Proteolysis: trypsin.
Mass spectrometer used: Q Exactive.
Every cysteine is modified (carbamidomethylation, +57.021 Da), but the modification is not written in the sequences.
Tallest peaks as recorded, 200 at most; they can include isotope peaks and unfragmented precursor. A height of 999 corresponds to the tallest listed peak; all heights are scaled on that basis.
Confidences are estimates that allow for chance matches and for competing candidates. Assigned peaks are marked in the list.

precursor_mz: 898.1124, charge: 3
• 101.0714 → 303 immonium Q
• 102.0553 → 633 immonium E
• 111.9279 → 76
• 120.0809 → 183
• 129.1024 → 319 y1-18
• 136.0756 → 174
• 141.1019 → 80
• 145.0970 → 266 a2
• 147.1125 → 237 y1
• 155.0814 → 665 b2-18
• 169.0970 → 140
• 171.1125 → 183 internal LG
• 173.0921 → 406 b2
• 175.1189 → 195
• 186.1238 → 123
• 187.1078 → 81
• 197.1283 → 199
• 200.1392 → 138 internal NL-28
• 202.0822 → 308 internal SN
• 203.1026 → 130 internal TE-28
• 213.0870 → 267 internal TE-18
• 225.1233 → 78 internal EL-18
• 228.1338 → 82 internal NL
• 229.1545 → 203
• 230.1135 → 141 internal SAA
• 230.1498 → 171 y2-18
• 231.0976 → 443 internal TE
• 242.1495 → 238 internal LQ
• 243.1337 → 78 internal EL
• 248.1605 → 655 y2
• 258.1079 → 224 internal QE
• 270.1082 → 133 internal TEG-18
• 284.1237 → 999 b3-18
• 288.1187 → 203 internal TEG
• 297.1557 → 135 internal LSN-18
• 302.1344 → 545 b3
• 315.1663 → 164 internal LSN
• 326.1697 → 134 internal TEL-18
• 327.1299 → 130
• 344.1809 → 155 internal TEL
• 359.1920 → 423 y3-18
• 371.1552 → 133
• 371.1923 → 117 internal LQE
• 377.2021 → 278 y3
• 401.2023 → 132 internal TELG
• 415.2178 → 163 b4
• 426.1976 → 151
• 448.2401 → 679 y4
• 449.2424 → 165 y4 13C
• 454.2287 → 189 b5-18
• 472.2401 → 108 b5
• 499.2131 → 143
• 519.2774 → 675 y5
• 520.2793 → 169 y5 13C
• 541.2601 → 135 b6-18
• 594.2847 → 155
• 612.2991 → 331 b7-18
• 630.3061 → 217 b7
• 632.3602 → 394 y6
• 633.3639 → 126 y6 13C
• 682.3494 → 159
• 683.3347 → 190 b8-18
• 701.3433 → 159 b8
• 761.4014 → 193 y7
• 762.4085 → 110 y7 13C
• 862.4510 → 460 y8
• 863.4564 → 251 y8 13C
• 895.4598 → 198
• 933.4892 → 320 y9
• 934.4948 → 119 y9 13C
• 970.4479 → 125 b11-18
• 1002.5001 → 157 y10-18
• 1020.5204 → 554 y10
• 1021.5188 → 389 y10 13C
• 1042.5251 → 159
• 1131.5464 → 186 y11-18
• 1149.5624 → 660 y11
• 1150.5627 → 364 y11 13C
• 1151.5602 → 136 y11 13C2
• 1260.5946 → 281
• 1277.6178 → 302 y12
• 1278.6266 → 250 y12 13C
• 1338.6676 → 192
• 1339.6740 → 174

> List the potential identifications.
ATELGSAATEGLSNLQESATELAAETK - secure

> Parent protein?
Uncharacterized protein (Synpcc7942_1397, Q31NE2), residues 58 to 84 (not unique: other genes encoding it, 1).

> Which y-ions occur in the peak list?
y1, y2, y3, y4, y5, y6, y7, y8, y9, y10, y11 and y12.

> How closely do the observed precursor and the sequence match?
From the calculated m/z, 898.1102, an error of +2.5 ppm follows.

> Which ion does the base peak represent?
The signal at m/z 284.1237 corresponds to b3-18, namely the first 3 residues (ATE), charge 1+ after loss of water.